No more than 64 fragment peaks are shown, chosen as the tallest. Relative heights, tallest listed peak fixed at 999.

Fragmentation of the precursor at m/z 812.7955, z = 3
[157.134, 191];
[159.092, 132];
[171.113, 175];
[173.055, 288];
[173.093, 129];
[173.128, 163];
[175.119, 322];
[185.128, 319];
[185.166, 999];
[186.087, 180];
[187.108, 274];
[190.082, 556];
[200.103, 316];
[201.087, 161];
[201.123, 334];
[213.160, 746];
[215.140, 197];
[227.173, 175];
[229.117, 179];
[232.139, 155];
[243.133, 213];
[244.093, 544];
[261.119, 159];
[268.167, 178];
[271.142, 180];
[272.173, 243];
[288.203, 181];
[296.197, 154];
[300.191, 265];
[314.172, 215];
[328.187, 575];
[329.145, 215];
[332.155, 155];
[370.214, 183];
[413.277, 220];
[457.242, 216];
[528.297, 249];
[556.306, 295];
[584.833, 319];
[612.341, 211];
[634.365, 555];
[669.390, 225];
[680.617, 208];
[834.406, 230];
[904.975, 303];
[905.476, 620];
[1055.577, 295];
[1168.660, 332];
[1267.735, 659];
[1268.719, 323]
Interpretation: LVDIASIKQAEVIVAQAELIAANG
Estimated probability: 0.90
Modifications: none
Chemical formula: C108H186N28O35
Monoisotopic mass: 2435.3635 Da
Error: +0.5 ppm
Matched intensity: 68%
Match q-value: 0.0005
From protein: L-malyl-CoA/beta-methylmalyl-CoA lyase (mclA, Q5LMF5)
Protein positions: 297-320
Taxon: Ruegeria pomeroyi
Measured neutral mass: 2435.365 Da
Order not fixed by the main ion series: L1-V2, I4-E11, I13-I20, N23-G24
Fragment ions: 185.166 is a2+, 213.160 is b2+, 1267.735 is b12+, 328.187 is b3+, 190.082 is y2+, 634.365 is b12++, 244.093 is y3-NH3+, 201.123 is internal-SI, 1168.660 is b11+, 1268.719 is y13+, 584.833 is b11++, 185.128 is internal-IA, 200.103 is internal-QA, 173.055 is y2-NH3+, 300.191 is a3+, 457.242 is internal-KQAE, 314.172 is internal-AEL, 329.145 is internal-QAE, 243.133 is internal-EL, 215.140 is internal-EL-CO, 157.134 is internal-IA-CO, 186.087 is internal-AN, 271.142 is internal-AQA, 229.117 is internal-DI, 227.173 is internal-LI, 171.113 is internal-VA, 173.128 is internal-SI-CO, 201.087 is internal-AE, 261.119 is y3+, 332.155 is y4+, 173.093 is internal-AE-CO

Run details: Species listed for the study: Alteromonas macleodii and Ruegeria pomeroyi DSS-3. Recorded for this sample: strain: DSS-3; material: cells; medium: acetate. The peptides result from digestion with trypsin. The spectra were recorded on Orbitrap Fusion.